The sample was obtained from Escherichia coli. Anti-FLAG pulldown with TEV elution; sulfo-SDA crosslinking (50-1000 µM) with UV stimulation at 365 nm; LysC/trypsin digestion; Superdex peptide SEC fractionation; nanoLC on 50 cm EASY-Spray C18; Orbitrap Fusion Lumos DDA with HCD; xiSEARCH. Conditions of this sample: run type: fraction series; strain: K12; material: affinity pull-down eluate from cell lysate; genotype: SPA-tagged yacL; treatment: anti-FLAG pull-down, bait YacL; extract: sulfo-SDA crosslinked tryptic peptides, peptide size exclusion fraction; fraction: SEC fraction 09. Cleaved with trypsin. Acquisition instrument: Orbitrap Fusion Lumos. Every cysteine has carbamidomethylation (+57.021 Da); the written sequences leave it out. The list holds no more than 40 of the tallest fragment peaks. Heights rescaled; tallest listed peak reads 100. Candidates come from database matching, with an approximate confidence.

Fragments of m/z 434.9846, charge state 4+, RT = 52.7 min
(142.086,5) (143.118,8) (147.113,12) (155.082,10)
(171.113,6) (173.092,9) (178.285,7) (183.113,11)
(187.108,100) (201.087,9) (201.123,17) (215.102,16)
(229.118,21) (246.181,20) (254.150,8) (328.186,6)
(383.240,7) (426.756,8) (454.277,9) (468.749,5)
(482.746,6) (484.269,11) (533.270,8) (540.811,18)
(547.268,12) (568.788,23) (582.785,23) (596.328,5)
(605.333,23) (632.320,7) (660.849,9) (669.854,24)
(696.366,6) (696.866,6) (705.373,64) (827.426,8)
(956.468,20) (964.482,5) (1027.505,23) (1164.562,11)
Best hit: IDVAEELDRLEAHVK (confidence 99%)
Modified residues: none
Elemental formula: C75H125N21O26
Theoretical neutral mass: 1735.9105 Da
Intensity explained: 68%
Bonds covered: 11 of 14
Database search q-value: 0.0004
From protein: Endoribonuclease YicC (yicC, P23839)
Order taken from the database: I1-D2, R9-E11
What each peak is:
143.118: int. VA-CO
147.113: y1
171.113: int. VA
173.092: int. AE-CO
187.108: int. DV-CO
201.087: int. AE
201.123: a2
215.102: int. DV
229.118: b2
246.181: y2
328.186: b3
383.240: y3
426.756: y7 2+
454.277: y4
484.269: y8 2+
540.811: y9 2+
596.328: y10-H2O 2+
605.333: y10 2+
660.849: y11-H2O 2+
669.854: y11 2+
696.366: y12-H2O 2+
696.866: y12-NH3 2+
705.373: y12 2+